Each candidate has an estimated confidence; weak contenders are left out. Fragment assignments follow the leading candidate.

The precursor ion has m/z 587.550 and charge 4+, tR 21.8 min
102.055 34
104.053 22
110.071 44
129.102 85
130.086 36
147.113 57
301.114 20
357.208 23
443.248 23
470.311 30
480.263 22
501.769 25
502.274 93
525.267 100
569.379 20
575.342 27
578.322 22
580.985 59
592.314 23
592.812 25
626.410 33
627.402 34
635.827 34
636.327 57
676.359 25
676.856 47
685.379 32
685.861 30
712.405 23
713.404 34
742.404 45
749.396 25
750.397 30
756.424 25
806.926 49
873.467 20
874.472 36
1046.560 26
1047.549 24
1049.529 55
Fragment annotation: 102.055 = imm(E), 129.102 = y1-H2O, 130.086 = y1-NH3, 147.113 = y1, 301.114 = int(GQD), 525.267 = y9++, 756.424 = b8, 1049.529 = y9
Plausible peptides: {"DSIKIAGAEGQDIPYDKADVNK": "60%", "anything else": "40%"}
Neutral mass: 2346.171 Da

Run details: Species listed for the study: Nitratidesulfovibrio vulgaris str. Hildenborough and Methanococcus maripaludis S2. Sample conditions: treatment: monoculture; material: whole cells; medium: CCMA medium, anaerobic, 37 °C; time: stationary phase. Protein cleavage by trypsin. These are HCD spectra acquired on Orbitrap Exploris 480.